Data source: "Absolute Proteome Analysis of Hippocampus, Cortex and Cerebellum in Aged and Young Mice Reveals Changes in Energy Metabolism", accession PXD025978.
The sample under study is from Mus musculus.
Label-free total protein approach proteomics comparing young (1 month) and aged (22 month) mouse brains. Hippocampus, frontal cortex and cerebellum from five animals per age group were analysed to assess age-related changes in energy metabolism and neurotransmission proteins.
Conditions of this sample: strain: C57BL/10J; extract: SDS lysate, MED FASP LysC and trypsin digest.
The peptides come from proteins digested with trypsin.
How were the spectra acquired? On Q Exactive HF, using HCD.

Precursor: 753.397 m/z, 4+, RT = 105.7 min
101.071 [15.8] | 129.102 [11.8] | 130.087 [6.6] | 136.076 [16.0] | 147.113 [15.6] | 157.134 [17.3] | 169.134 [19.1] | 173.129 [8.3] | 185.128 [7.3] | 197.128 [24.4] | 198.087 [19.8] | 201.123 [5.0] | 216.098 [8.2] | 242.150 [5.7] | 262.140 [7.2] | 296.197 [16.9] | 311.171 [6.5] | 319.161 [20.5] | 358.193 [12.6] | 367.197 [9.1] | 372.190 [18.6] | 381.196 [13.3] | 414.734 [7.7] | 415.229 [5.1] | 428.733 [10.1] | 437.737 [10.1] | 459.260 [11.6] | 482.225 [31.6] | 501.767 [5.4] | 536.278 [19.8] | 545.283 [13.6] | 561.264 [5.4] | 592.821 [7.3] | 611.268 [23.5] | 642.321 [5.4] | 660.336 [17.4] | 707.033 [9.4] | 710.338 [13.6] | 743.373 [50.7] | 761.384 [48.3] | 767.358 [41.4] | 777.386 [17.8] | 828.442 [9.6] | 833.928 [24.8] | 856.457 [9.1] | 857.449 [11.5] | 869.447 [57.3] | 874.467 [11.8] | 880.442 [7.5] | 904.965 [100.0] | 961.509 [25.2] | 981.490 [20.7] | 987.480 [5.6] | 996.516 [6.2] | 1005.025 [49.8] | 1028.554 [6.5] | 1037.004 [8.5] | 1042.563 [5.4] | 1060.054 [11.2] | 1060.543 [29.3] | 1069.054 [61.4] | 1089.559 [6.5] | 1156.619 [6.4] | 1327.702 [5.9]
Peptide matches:
1) PVVYSNTIQSLAAIVRAMDTLGVEYGDK (confident)
Chemical formula: C133H216N34O43S | Matched intensity: 83% | Backbone bonds with an ion: 21 of 27 | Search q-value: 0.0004 | Protein match: Guanine nucleotide-binding protein G(o) subunit alpha (Gnao1, P18872) | Organism: Mus musculus
Fragment matches: y17^2 at 904.965 | y20^2 at 1069.054 | y16^2 at 869.447 | b7-18 at 743.373 | y19^2 at 1005.025 | b7 at 761.384 | y7 at 767.358 | y4 at 482.225 | y20-17^2 at 1060.543 | y18^2 at 961.509 | y15^2 at 833.928 | b2 at 197.128 | y5 at 611.268 | y9 at 981.490 | y3 at 319.161 | internal NT-18 at 198.087 | a2 at 169.134 | y14^2 at 777.386 | b6 at 660.336 | internal LA-28 at 157.134 | b3 at 296.197 | immonium Y at 136.076 | immonium Q at 101.071 | y1 at 147.113 | y6 at 710.338 | y1-18 at 129.102 | b8 at 874.467 | b4 at 459.260 | b8-17 at 857.449 | y20-18^2 at 1060.054 | b8-18 at 856.457 | internal SL-28 at 173.129 | internal NT at 216.098 | y8 at 880.442 | internal LA at 185.128 | y2 at 262.140 | y1-17 at 130.087 | b10 at 1089.559 | y19-17^2 at 996.516 | b13-17 at 1327.702 | internal IQ at 242.150 | b6-18 at 642.321 | internal SL at 201.123